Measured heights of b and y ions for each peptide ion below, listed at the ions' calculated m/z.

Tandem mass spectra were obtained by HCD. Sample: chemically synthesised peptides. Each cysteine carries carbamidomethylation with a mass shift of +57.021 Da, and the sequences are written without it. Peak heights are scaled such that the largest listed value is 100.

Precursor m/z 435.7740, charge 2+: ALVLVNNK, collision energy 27
147.11  2 (y1)
185.13  79 (b2)
261.16  10 (y2)
284.20  25 (b3)
294.18  2 (y5++)
343.71  8 (y6++)
375.20  27 (y3)
397.28  3 (b4)
474.27  60 (y4)
587.35  92 (y5)
686.42  100 (y6)
799.50  2 (y7)

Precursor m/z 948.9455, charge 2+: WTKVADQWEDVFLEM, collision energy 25
150.06  16 (y1)
279.10  76 (y2)
288.13  16 (b2)
392.18  56 (y3)
416.23  19 (b3)
515.30  23 (b4)
539.25  42 (y4)
586.33  26 (b5)
630.29  92 (b10++)
638.32  6 (y5)
679.82  71 (b11++)
701.36  31 (b6)
753.35  69 (y6)
809.90  39 (b13++)
829.42  44 (b7)
874.42  40 (b14++)
1015.50  23 (b8)
1068.47  10 (y8)
1144.54  34 (b9)
1259.57  44 (b10)
1358.64  100 (b11)
1505.71  68 (b12)
1618.79  37 (b13)

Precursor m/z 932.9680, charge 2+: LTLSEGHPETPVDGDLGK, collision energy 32
147.11  16 (y1)
204.13  46 (y2)
215.14  13 (b2)
317.22  36 (y3)
432.25  8 (y4)
489.27  37 (y5)
601.32  6 (b6)
604.29  17 (y6)
661.32  8 (y13++)
738.38  61 (b7)
769.36  11 (y15++)
800.41  30 (y8)
825.90  9 (y16++)
876.43  6 (y17++)
901.46  21 (y9)
964.47  9 (b9)
1030.51  8 (y10)
1065.52  18 (b10)
1127.56  100 (y11)
1261.64  12 (b12)
1321.64  8 (y13)
1376.67  19 (b13)
1548.72  27 (b15)
1661.80  9 (b16)

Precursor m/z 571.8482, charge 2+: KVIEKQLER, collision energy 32
175.12  14 (y1)
228.17  9 (b2)
304.16  2 (y2)
337.20  3 (y5++)
341.25  5 (b3)
401.72  3 (y6++)
417.25  6 (y3)
458.27  21 (y7++)
470.30  3 (b4)
507.80  17 (y8++)
545.30  15 (y4)
598.39  3 (b5)
673.40  30 (y5)
802.44  52 (y6)
915.53  100 (y7)
968.58  3 (b8)
1014.59  29 (y8)

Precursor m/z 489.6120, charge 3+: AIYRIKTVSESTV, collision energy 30
118.09  100 (y1)
185.13  30 (b2)
219.13  36 (y2)
306.17  2 (y3)
373.24  3 (b6++)
423.76  6 (b7++)
473.30  4 (b8++)
504.29  13 (b4)
516.81  8 (b9++)
560.32  4 (y10++)
581.33  29 (b10++)
617.38  16 (b5)
624.85  24 (b11++)
641.85  3 (y11++)
675.37  16 (b12++)
745.47  11 (b6)
846.52  7 (b7)
945.59  7 (b8)
1032.62  3 (b9)

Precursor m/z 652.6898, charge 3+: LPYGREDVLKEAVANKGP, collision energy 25
116.07  32 (y1)
173.09  75 (y2)
211.14  6 (b2)
301.19  13 (y3)
415.23  5 (y4)
457.26  21 (y9++)
465.74  8 (b8++)
486.27  27 (y5)
522.28  8 (b9++)
563.33  27 (y11++)
585.34  19 (y6)
586.33  51 (b10++)
587.33  5 (b5)
650.85  52 (b11++)
656.37  35 (y7)
686.37  33 (b12++)
735.90  38 (b13++)
771.42  17 (b14++)
785.42  35 (y8)
828.44  21 (b15++)
831.40  19 (b7)
892.49  100 (b16++)
913.51  8 (y9)
921.00  29 (b17++)
921.99  16 (y17++)
930.47  16 (b8)
1043.55  30 (b9)
1171.65  6 (b10)

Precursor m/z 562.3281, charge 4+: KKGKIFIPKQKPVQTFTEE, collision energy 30
129.10  31 (b2++)
148.06  100 (y1)
257.20  4 (b2)
277.10  5 (y2)
314.22  2 (b3)
351.74  2 (b6++)
408.28  26 (b7++)
442.31  3 (b4)
520.85  3 (b9++)
541.02  3 (b14+++)
555.40  4 (b5)
574.70  10 (b15+++)
584.88  4 (b10++)
623.72  21 (b16+++)
648.93  3 (b11++)
657.40  26 (b17+++)
700.42  22 (b18+++)
702.47  5 (b6)
746.99  4 (b13++)
811.02  6 (b14++)
815.55  17 (b7)
861.54  4 (b15++)
935.08  5 (b16++)